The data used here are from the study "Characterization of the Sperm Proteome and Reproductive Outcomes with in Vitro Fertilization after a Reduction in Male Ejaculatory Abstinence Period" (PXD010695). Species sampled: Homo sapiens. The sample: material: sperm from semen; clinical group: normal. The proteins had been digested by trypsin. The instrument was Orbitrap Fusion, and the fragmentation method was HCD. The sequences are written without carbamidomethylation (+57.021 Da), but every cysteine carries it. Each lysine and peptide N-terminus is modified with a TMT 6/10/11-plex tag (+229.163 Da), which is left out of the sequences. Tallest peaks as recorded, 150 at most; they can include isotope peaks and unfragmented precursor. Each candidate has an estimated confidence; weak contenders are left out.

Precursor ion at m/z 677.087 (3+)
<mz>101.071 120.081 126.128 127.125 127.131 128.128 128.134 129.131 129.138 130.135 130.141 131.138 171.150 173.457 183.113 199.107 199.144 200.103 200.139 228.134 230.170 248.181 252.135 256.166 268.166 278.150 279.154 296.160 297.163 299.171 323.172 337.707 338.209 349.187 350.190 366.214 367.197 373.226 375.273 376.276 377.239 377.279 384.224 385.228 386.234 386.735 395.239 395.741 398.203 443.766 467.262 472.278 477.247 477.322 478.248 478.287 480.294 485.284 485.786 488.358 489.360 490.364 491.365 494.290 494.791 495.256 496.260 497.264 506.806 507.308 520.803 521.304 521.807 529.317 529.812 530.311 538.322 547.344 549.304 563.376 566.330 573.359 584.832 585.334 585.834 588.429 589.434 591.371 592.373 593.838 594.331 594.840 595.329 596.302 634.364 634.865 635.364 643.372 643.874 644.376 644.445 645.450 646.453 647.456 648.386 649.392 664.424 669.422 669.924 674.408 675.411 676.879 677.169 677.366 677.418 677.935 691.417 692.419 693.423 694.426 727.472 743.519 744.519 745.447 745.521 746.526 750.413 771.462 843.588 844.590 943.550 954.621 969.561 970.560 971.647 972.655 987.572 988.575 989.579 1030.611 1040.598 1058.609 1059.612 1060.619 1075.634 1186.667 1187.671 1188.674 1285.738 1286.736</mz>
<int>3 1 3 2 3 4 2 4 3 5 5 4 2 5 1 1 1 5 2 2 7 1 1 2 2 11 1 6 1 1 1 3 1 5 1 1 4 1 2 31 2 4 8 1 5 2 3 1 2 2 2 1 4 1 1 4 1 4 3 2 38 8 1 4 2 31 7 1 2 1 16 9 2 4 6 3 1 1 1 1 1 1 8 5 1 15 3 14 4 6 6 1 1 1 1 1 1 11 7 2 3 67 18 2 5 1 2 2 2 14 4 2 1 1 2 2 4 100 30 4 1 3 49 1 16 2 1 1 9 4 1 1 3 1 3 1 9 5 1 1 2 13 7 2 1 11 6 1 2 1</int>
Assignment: FTITPPTAQVVGVLK
ID confidence: almost certain, 99%
Also possible: nothing close
Calculated monoisotopic mass: 2028.2389 Da; Share of listed intensity explained: 77%; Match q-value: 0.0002; Order not shown by the fragments: P5-T7
Annotated peaks: y1 376.276; y2 489.360; y3 588.429; y4 645.450; y5 744.519; y6 843.588; y7 971.647; y11++ 669.422; b1 377.239; b2 478.287; b3 591.371; b4 692.419; b7 987.572; b8 1058.609; b9 1186.667; b10 1285.738; y7-NH3 954.621; b3-H2O 573.359; b4-H2O 674.408; b5-H2O 771.462; b7-H2O 969.561; b8-H2O 1040.598; a3 563.376; a4 664.424; a8 1030.611; VV-CO internal 171.150; TP internal 199.107; VV internal 199.144; AQ internal 200.103; QV-CO internal 200.139; QV internal 228.134; VVG internal 256.166; TPP-H2O internal 278.150; TPP internal 296.160; AQV internal 299.171; PPTA internal 367.197; QVVG internal 384.224; PTAQ internal 398.203; PPTAQ internal 495.256; imm Q 101.071; imm F 120.081; intact tag 230.170; tag reporter 126.128; tag reporter 127.125; tag reporter 127.131; tag reporter 128.128; tag reporter 128.134; tag reporter 129.131; tag reporter 129.138; tag reporter 130.135; tag reporter 130.141; tag reporter 131.138; TPP-H2O internal iso1 279.154; TPP internal iso1 297.163; y1 iso1 377.279; QVVG internal iso1 385.228; y2 iso1 490.364; y2 iso2 491.365; PPTAQ internal iso1 496.260; PPTAQ internal iso2 497.264; y3 iso1 589.434; b3 iso1 592.373; y4 iso1 646.453; y4 iso2 647.456; y11++ iso1 669.924; b4-H2O iso1 675.411; b4 iso1 693.423; b4 iso2 694.426; y5 iso1 745.521; y5 iso2 746.526; y6 iso1 844.590; b7-H2O iso1 970.560; y7 iso1 972.655; b7 iso1 988.575; b7 iso2 989.579; b8 iso1 1059.612; b8 iso2 1060.619; b9 iso1 1187.671; b9 iso2 1188.674; b10 iso1 1286.736